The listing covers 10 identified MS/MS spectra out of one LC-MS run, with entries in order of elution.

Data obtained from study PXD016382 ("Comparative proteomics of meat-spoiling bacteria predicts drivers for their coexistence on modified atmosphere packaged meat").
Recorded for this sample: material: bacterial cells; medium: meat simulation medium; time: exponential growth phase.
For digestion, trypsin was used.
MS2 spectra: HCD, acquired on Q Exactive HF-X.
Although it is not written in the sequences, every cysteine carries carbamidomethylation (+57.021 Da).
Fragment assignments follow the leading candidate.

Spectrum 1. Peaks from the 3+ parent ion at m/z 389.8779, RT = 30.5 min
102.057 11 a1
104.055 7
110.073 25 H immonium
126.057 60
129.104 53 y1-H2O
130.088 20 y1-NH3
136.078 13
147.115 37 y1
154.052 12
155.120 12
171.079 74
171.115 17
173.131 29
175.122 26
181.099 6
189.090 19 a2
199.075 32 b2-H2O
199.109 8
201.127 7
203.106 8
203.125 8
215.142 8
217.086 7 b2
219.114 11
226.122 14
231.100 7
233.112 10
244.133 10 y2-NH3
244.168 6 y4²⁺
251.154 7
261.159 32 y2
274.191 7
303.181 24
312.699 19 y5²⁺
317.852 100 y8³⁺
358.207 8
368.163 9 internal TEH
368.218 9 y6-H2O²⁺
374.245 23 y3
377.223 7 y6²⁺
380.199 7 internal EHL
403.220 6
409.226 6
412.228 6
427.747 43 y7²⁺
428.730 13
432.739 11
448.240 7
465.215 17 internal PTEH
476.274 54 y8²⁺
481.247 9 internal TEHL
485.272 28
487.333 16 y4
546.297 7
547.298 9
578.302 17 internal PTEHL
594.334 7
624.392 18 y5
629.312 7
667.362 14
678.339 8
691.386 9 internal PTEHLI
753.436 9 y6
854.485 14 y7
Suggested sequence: ESPTEHLINK (99%)
Share of listed intensity explained: 55%
Cleavages seen: 8 of 9

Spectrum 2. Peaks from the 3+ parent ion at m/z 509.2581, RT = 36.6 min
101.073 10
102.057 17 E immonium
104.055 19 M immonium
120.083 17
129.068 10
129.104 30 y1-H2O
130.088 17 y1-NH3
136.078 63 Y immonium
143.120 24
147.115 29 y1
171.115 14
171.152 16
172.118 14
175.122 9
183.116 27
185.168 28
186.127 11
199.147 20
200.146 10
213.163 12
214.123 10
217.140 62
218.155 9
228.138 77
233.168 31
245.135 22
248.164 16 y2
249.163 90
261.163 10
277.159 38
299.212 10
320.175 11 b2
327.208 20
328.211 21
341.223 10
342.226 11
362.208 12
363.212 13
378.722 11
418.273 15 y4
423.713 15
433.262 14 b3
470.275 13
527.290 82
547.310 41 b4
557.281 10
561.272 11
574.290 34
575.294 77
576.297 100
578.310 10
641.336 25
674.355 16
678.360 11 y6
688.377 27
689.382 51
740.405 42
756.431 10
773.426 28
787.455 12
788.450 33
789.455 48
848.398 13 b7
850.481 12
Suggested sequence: RYLNEGDMEAVTK (99%)
Share of listed intensity explained: 18%
Cleavages seen: 7 of 12

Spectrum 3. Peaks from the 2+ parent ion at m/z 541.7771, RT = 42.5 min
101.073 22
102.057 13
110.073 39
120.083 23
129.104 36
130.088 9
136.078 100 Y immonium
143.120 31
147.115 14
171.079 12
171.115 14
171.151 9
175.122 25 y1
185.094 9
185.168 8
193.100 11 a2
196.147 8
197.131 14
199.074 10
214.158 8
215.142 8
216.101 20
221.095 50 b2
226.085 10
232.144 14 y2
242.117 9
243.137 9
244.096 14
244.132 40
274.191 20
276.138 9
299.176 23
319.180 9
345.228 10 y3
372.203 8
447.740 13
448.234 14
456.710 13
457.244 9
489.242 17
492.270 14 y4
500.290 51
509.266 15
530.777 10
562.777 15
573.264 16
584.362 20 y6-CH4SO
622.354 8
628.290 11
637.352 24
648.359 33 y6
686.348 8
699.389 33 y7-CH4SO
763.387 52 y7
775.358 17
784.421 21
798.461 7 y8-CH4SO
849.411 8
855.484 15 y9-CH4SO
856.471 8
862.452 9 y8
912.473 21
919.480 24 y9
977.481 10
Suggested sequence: YGVDGVM[Oxidation]IGR (99%)
Share of listed intensity explained: 35%
Cleavages seen: 8 of 9

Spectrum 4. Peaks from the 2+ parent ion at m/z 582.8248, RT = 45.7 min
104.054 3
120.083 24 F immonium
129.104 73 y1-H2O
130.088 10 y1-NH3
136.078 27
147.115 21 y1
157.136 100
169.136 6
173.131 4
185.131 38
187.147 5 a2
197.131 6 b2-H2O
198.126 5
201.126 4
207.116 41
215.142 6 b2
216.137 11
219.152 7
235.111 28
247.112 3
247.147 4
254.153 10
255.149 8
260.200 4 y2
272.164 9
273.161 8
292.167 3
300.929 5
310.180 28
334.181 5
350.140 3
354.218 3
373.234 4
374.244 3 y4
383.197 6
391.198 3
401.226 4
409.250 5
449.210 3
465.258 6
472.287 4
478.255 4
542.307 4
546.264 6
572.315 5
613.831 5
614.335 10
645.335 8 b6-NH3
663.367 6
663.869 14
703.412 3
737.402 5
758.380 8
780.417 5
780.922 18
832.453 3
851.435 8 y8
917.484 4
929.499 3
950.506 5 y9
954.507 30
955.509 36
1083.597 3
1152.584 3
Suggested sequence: LTVSNFEGGLK (90%)
Share of listed intensity explained: 23%
Cleavages seen: 5 of 10
Apparently also in the isolation window: AISFVGSKPVGEYVYK, charge 3, m/z 582.00; its peaks: 185.13: b2 | 272.16: b3 | 310.18: y2 | 409.25: y3 | 572.32: y4 | 758.38: y6 | 954.51: y8

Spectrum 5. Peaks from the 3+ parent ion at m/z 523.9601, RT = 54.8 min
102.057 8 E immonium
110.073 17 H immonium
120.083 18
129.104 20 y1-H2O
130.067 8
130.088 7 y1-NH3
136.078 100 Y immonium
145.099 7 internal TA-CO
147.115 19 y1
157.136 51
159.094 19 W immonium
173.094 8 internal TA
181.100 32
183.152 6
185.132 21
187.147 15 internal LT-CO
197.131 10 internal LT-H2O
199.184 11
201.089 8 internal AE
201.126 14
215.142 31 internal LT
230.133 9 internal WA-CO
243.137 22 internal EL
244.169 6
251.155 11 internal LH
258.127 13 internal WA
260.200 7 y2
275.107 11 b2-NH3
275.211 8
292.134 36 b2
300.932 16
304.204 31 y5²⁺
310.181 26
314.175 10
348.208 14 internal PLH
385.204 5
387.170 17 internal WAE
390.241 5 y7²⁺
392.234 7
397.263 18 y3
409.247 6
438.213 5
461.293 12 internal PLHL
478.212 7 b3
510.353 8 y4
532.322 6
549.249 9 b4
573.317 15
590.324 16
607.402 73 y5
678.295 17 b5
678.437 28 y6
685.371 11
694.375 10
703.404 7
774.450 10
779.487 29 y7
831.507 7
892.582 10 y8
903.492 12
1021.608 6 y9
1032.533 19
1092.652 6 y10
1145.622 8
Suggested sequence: YQWAELTAPLHLK (99%)
Share of listed intensity explained: 64%
Cleavages seen: 11 of 12
Apparently also in the isolation window: ALEIIEEALAEDKK, charge 3, m/z 524.63; its peaks: 185.13: b2 | 275.21: y2 | 314.18: b3 | 590.32: y5 | 703.40: y6 | 903.49: y8 | 1032.53: y9 | 1145.62: y10

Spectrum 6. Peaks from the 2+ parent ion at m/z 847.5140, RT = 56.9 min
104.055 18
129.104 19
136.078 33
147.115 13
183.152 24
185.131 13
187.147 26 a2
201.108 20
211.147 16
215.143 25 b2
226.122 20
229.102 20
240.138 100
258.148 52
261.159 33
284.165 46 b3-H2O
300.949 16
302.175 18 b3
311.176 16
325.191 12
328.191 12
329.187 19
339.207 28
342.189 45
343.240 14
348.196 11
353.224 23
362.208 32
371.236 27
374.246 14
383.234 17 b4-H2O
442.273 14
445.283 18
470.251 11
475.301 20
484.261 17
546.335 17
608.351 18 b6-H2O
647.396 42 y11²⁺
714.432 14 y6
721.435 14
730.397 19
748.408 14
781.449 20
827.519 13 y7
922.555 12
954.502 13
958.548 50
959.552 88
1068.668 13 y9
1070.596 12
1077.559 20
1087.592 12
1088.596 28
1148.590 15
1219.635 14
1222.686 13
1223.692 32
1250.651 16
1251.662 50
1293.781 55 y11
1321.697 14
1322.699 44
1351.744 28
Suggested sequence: TISVPQQLLAQQLVR (90%)
Share of listed intensity explained: 18%
Cleavages seen: 6 of 14

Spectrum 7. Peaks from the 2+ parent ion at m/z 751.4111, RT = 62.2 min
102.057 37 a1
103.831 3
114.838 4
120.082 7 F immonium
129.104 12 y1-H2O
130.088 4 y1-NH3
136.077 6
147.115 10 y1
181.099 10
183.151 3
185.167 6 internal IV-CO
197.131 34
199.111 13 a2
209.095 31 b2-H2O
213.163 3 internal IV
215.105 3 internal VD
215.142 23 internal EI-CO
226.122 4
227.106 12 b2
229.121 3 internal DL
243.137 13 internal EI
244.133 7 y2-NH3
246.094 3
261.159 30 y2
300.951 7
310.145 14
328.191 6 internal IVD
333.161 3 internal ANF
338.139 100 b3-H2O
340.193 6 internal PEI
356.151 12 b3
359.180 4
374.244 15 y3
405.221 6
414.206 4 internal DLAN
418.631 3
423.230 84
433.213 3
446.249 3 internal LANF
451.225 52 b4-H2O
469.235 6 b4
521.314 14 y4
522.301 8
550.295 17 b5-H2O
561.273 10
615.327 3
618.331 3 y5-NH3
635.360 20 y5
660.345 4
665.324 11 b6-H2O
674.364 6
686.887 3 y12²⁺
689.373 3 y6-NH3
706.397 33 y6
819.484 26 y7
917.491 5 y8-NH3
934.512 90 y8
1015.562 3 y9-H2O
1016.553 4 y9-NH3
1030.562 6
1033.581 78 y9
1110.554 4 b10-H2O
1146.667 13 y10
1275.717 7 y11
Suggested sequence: EPEIVDLANFLNK (99%)
Share of listed intensity explained: 77%
Cleavages seen: 12 of 12

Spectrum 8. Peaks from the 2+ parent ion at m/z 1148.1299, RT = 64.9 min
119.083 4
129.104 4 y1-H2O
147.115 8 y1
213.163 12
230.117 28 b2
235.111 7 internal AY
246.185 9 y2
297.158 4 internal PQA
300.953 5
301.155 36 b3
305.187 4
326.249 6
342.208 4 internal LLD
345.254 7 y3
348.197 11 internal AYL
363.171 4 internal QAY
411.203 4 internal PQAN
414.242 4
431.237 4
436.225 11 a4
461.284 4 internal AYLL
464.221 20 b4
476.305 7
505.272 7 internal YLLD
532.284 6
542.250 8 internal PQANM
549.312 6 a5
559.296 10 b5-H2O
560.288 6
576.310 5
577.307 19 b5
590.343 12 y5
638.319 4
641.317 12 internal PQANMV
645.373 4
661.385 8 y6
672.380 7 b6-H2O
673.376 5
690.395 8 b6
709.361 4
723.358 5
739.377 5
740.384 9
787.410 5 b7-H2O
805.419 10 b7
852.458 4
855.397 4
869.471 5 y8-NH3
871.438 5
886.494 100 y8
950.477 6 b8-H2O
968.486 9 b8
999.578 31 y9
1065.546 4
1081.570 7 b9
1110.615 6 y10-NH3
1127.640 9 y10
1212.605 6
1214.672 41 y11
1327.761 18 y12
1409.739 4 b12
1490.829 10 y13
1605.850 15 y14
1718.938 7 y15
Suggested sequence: TQAYLLDYLSQLPQANMVVK (90%)
Share of listed intensity explained: 82%
Cleavages seen: 16 of 19

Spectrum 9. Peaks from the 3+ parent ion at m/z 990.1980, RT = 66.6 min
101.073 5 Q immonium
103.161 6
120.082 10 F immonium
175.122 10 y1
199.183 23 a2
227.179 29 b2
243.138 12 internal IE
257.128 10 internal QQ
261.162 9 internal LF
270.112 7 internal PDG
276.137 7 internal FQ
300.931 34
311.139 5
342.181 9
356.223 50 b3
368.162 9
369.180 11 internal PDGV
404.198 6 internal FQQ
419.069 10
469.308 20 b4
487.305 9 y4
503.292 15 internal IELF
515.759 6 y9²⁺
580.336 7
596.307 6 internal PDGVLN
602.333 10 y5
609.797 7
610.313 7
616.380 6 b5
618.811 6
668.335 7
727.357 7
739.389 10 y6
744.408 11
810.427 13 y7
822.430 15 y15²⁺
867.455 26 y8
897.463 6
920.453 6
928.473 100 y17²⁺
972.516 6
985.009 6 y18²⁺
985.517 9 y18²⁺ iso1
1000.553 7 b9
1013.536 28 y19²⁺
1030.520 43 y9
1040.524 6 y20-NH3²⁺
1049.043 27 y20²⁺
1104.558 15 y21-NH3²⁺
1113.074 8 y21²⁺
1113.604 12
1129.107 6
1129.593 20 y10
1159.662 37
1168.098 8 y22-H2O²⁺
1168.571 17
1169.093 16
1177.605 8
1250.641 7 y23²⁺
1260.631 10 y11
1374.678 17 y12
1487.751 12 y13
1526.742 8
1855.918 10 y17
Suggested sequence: LIELFQQAGLPDGVLNMVYGAHDVVNR (99%)
Share of listed intensity explained: 73%
Cleavages seen: 21 of 26

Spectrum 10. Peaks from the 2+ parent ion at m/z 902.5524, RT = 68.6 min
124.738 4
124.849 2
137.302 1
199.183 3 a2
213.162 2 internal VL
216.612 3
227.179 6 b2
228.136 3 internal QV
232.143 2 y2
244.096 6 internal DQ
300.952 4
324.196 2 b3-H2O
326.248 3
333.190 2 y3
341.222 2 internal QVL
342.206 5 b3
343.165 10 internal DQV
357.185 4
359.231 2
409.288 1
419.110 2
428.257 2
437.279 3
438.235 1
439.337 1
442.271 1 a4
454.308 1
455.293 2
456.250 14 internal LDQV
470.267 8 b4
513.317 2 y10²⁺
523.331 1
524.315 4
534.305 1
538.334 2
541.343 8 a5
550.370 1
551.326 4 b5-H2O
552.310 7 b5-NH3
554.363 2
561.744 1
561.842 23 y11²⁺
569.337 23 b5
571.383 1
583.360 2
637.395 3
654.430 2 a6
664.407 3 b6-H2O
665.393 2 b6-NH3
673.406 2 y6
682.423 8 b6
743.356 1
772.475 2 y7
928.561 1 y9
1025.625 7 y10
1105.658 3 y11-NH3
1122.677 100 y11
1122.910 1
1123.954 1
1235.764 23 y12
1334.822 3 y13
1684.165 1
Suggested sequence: LLDQVLPPGVVNLITGR (99%)
Share of listed intensity explained: 83%
Cleavages seen: 11 of 16